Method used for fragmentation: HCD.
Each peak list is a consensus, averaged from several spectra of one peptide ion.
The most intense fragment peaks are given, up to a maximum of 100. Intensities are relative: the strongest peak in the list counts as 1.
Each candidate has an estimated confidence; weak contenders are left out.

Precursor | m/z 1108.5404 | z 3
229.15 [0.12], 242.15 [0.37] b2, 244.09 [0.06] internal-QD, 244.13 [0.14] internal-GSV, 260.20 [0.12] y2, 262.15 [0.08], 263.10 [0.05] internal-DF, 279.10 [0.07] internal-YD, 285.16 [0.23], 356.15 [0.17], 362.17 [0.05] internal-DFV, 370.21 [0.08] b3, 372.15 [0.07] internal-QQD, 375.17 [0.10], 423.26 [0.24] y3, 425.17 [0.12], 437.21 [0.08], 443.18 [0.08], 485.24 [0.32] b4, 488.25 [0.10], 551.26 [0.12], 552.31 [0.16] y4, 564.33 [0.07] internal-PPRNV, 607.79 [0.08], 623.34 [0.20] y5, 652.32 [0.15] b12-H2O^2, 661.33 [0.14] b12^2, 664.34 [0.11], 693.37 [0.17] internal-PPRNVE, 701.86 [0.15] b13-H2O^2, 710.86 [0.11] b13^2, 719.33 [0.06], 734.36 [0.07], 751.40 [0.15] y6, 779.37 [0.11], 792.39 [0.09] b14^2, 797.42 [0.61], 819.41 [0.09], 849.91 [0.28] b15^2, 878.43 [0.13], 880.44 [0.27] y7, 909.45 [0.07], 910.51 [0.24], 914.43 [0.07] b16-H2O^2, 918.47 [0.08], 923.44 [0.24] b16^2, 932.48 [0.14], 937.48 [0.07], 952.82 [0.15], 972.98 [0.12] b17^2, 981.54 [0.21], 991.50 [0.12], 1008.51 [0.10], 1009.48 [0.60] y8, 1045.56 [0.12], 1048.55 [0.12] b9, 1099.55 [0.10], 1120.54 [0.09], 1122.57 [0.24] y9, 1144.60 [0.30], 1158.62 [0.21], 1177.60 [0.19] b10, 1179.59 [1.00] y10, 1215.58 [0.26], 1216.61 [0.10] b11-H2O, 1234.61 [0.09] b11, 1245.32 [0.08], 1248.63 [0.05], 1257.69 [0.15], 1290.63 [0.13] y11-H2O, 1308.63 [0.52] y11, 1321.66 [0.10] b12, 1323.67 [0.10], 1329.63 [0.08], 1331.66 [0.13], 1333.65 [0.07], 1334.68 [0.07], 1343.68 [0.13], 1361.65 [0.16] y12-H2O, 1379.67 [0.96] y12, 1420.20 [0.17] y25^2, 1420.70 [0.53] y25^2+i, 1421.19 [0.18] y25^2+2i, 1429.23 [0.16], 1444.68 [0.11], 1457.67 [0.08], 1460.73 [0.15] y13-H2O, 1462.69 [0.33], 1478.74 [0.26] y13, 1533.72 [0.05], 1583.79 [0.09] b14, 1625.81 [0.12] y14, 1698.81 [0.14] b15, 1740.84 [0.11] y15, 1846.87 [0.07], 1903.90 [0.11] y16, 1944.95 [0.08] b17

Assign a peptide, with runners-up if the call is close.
{"LQQDPPRNVEGSVYDFVAEGIEEQAEYLK": "99%"}